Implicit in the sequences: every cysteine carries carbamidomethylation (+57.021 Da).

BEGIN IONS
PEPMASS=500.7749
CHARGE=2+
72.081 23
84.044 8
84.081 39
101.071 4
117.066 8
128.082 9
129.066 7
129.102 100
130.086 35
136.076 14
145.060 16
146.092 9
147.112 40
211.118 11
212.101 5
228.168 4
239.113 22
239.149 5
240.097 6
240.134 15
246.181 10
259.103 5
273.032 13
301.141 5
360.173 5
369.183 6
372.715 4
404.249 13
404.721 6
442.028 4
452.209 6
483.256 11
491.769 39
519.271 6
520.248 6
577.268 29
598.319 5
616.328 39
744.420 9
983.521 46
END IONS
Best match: QQKPDGTVK
How sure: confident, 99%
Chemical formula: C42H73N13O15
Calculated monoisotopic mass: 999.5349 Da
Specificity: one end was not made by the enzyme
Residues whose order the peaks leave open: G6-T7
Explained peaks:
147.112	y_1
246.181	y_2
404.249	y_4
519.271	y_5
616.328	y_6
744.420	y_7
372.715	y_7++
129.102	y_1-H2O
130.086	y_1-NH3
228.168	y_2-H2O
598.319	y_6-H2O
239.113	b_2-H2O
240.097	b_2-NH3
369.183	b_7-H2O++
101.071	a_1
491.769	precursor-H2O++
72.081	immonium V
84.044	immonium Q-NH3
84.081	immonium K-NH3

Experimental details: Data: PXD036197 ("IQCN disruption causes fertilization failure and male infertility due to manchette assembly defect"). The sample was sourced from Mus musculus. Proteins were proteolysed with trypsin. Spectrometer: Q Exactive HF. Peaks come from MaxQuant's processed lists, in which most multiply charged fragments are given as 1+.